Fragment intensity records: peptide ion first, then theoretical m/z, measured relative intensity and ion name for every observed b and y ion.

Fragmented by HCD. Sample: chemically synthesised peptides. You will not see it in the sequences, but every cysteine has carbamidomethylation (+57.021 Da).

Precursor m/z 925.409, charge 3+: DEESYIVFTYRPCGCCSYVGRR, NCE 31
{175.119, 76} [y1]
{245.077, 100} [b2]
{369.206, 5} [y6++]
{374.119, 50} [b3]
{461.151, 39} [b4]
{624.215, 16} [b5]
{686.289, 14} [y11++]
{737.299, 12} [b6]
{764.340, 8} [y12++]
{845.872, 10} [y13++]
{896.395, 18} [y14++]
{969.930, 36} [y15++]
{1019.464, 43} [y16++]
{1076.006, 23} [y17++]
{1201.054, 10} [y19++]

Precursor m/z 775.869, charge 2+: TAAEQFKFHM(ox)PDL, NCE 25
{173.092, 11} [b2]
{244.129, 10} [b3]
{247.129, 2} [y2]
{344.182, 100} [y3]
{373.172, 10} [b4]
{491.217, 16} [y4]
{501.230, 9} [b5]
{530.764, 10} [b9++]
{589.787, 4} [y9++]
{604.282, 47} [b10++]
{628.276, 10} [y5]
{648.299, 12} [b6]
{654.308, 18} [y10++]
{689.827, 37} [y11++]
{710.322, 49} [b12++]
{725.345, 3} [y12++]
{903.439, 15} [y7]
{923.462, 12} [b8]
{1050.508, 15} [y8]
{1060.521, 20} [b9]
{1178.566, 8} [y9]
{1207.556, 66} [b10]
{1378.646, 3} [y11]

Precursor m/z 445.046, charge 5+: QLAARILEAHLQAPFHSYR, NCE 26
{175.119, 10} [y1]
{242.150, 13} [b2]
{281.640, 44} [y4++]
{338.182, 10} [y2]
{373.530, 7} [y9+++]
{403.701, 25} [y6++]
{419.216, 37} [y10+++]
{425.214, 100} [y3]
{442.895, 69} [y11+++]
{485.909, 17} [y12+++]
{503.249, 15} [y8++]
{523.604, 28} [y13+++]
{559.791, 43} [y9++]
{561.298, 10} [y14+++]
{562.273, 44} [y4]
{628.320, 13} [y10++]
{653.409, 4} [b6]
{660.690, 3} [y17+++]
{709.342, 11} [y5]
{728.360, 4} [y12++]
{806.394, 25} [y6]
{877.432, 10} [y7]

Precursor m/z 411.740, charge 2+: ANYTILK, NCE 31
{147.113, 80} [y1]
{186.087, 51} [b2]
{260.197, 100} [y2]
{373.281, 37} [y3]
{474.329, 41} [y4]
{637.392, 58} [y5]
{751.435, 17} [y6]

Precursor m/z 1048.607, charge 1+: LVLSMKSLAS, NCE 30
{213.160, 53} [b2]
{326.244, 36} [b3]
{377.203, 3} [y4]
{413.276, 62} [b4]
{505.298, 57} [y5]
{544.316, 25} [b5]
{636.339, 16} [y6]
{672.411, 25} [b6]
{759.443, 100} [b7]
{836.455, 15} [y8]
{872.527, 46} [b8]
{943.565, 54} [b9]

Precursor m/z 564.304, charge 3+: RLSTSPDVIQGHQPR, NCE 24
{175.119, 2} [y1]
{269.148, 15} [y4++]
{270.192, 1} [b2]
{272.172, 31} [y2]
{297.659, 17} [y5++]
{321.682, 2} [b6++]
{361.688, 33} [y6++]
{379.196, 7} [b7++]
{400.230, 21} [y3]
{418.230, 32} [y7++]
{428.730, 34} [b8++]
{458.272, 2} [b4]
{467.764, 75} [y8++]
{485.272, 17} [b9++]
{537.289, 25} [y4]
{545.304, 21} [b5]
{549.301, 6} [b10++]
{573.804, 10} [y10++]
{577.812, 8} [b11++]
{594.311, 92} [y5]
{646.341, 24} [b12++]
{710.371, 42} [b13++]
{722.369, 98} [y6]
{757.384, 97} [b7]
{758.897, 3} [b14++]
{767.902, 3} [y14++]
{835.453, 21} [y7]
{856.452, 100} [b8]
{934.522, 2} [y8]
{969.536, 31} [b9]
{1049.549, 2} [y9]
{1097.595, 7} [b10]
{1154.616, 6} [b11]

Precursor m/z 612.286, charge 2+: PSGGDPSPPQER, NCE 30
{175.119, 7} [y1]
{185.092, 21} [b2]
{242.114, 2} [b3]
{299.135, 5} [b4]
{357.182, 2} [y6++]
{405.709, 9} [y7++]
{414.162, 67} [b5]
{529.273, 4} [y4]
{563.760, 4} [y11++]
{598.247, 6} [b7]
{626.326, 23} [y5]
{713.358, 16} [y6]
{810.410, 100} [y7]
{920.411, 3} [b10]
{925.437, 4} [y8]
{1039.480, 15} [y10]
{1126.512, 16} [y11]

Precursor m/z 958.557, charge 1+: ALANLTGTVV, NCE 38
{185.128, 100} [b2]
{217.155, 11} [y2]
{256.166, 48} [b3]
{370.208, 47} [b4]
{483.293, 26} [b5]
{584.340, 6} [b6]
{641.362, 2} [b7]

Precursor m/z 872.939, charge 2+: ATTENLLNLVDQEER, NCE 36
{173.092, 9} [b2]
{175.119, 37} [y1]
{274.140, 2} [b3]
{304.162, 39} [y2]
{403.182, 5} [b4]
{433.204, 11} [y3]
{517.225, 6} [b5]
{561.263, 100} [y4]
{630.309, 13} [b6]
{676.290, 52} [y5]
{743.393, 2} [b7]
{775.358, 51} [y6]
{857.436, 1} [b8]
{888.442, 41} [y7]
{970.520, 2} [b9]
{1002.485, 99} [y8]
{1115.569, 92} [y9]
{1228.653, 24} [y10]
{1342.696, 26} [y11]
{1471.739, 6} [y12]
{1572.786, 3} [y13]